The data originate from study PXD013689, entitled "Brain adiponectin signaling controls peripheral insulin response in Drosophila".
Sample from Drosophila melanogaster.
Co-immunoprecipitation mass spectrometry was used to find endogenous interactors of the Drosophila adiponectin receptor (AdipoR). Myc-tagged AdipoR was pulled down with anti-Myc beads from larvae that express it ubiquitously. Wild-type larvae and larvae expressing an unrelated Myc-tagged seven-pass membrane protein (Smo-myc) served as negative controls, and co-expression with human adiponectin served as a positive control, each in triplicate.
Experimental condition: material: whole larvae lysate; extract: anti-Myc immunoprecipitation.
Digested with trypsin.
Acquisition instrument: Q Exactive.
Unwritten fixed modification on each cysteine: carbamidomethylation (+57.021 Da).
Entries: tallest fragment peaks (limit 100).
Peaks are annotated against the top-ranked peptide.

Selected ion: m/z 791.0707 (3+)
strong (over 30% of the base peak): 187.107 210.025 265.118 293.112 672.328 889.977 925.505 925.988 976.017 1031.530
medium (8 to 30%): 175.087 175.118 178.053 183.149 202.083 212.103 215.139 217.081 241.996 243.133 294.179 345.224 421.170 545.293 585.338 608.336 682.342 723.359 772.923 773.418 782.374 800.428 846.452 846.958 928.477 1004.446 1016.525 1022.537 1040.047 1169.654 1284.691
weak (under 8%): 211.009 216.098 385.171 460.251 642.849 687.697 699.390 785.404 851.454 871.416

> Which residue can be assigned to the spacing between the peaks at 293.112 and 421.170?
The distance between the peaks is 128.058, which fits the residue mass of glutamine (Q), 128.059.

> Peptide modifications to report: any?
Negative.

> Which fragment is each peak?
[(672.328, "y6"), (265.118, "a2"), (976.017, "y17(2+)"), (889.977, "y15(2+)"), (925.505, "y16(2+)"), (1031.530, "y18-17(2+)"), (293.112, "b2"), (928.477, "y8"), (1040.047, "y18(2+)"), (773.418, "y13(2+) M+1"), (800.428, "y7"), (345.224, "y3"), (421.170, "b3"), (772.923, "y13(2+)"), (1284.691, "y11"), (1169.654, "y10"), (846.452, "y14(2+)"), (585.338, "y10(2+)"), (175.118, "y1"), (699.390, "y12(2+)"), (460.251, "y4"), (642.849, "y11(2+)")]

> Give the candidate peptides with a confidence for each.
- YEQTASFFIDKLQKPDDVAR - secure, 99%

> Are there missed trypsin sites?
Missed cleavage count: 1; located after K11.

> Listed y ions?
y1, y3, y4, y6, y7, y8, y10, y11, y12, y13, y14, y15, y16, y17 and y18.

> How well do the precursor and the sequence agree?
Using the theoretical m/z of 791.0691, one obtains an error of +2.0 ppm.